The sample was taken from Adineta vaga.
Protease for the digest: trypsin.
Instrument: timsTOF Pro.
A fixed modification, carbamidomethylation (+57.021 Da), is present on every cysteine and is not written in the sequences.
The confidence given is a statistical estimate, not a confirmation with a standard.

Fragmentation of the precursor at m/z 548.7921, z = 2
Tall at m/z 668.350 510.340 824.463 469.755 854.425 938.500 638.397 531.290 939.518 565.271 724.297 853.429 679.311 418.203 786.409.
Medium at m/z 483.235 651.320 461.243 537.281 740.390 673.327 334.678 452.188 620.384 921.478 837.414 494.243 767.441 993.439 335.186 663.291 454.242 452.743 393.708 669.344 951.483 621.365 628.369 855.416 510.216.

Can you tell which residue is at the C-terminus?
K, that is, lysine.

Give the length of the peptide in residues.
The peptide is 10 residues long.

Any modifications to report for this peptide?
The answer is no.

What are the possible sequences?
SANGEQHLLK
Certainty: very strong, 99%

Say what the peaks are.
510.340	y4
824.463	y7
469.755	y8^2+
938.500	y8
638.397	y5
724.297	b7
461.243	y8-17^2+
452.188	internal GEQH
921.478	y8-17
767.441	y6
621.365	y5-17

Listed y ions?
y4, y5, y6, y7 and y8.

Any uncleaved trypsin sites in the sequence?
No site was missed.